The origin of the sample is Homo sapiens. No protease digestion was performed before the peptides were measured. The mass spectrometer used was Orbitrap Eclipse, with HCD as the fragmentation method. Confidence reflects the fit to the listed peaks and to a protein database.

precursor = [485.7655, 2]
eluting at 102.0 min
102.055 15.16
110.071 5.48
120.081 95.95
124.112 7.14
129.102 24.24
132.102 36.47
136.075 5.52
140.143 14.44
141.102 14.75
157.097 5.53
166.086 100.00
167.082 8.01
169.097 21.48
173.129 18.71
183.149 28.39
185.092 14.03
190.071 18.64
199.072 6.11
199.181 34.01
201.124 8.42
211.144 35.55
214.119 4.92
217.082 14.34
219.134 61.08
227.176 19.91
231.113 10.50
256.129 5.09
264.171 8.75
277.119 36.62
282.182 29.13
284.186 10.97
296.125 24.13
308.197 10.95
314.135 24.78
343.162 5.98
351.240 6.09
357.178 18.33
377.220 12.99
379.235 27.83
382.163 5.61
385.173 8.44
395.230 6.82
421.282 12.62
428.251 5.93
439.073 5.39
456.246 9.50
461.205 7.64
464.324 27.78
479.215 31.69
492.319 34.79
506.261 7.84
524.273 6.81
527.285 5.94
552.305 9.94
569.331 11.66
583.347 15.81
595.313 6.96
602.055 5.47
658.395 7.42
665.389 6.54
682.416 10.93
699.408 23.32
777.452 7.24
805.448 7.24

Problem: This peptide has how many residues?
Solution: The peptide is 9 residues long.

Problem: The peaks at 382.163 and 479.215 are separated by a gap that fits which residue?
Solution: The two peaks differ by 97.052; this matches proline (P), residue mass 97.053.

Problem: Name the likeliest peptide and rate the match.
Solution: APLPLPSEF (confidence 0.99)

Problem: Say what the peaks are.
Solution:
- 166.086: y1 +F
- 382.163: y3 +SE
- 479.215: y4 +P
- 169.097: b2 +AP
- 282.182: b3 +L
- 379.235: b4 +P
- 492.319: b5 +L
- 805.448: b8 +PSE
- 277.119: y2-H2O
- 461.205: y4-H2O
- 264.171: b3-H2O
- 658.395: b7-H2O
- 141.102: a2
- 351.240: a4
- 464.324: a5
- 777.452: a8
- 296.125: int(PSE-H2O)
- 308.197: int(PLP)
- 314.135: int(PSE)
- 395.230: int(PLPS)
- 421.282: int(PLPL)
- 524.273: int(PLPSE)
- 102.055: imm(E)
- 120.081: imm(F)